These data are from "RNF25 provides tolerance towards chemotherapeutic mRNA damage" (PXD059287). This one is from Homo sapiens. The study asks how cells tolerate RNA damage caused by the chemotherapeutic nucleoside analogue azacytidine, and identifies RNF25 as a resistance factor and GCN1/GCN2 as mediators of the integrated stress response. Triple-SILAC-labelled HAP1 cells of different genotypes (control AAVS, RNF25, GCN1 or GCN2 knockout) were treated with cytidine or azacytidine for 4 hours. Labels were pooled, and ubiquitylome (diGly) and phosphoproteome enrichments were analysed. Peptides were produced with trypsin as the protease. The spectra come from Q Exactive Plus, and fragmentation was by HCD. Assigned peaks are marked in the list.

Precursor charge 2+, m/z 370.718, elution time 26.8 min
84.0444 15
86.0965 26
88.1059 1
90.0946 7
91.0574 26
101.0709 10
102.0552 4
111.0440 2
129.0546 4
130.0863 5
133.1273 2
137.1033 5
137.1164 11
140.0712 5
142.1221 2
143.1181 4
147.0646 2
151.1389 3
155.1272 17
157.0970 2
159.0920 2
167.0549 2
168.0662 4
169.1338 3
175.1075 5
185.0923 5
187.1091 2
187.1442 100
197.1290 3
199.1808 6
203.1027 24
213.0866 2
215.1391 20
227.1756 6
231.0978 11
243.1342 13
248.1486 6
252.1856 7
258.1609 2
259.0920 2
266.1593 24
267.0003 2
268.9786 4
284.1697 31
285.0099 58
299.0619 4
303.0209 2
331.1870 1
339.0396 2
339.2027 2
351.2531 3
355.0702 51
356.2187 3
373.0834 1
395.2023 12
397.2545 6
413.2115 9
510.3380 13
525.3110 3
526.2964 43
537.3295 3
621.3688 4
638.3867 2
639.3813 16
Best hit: unidentified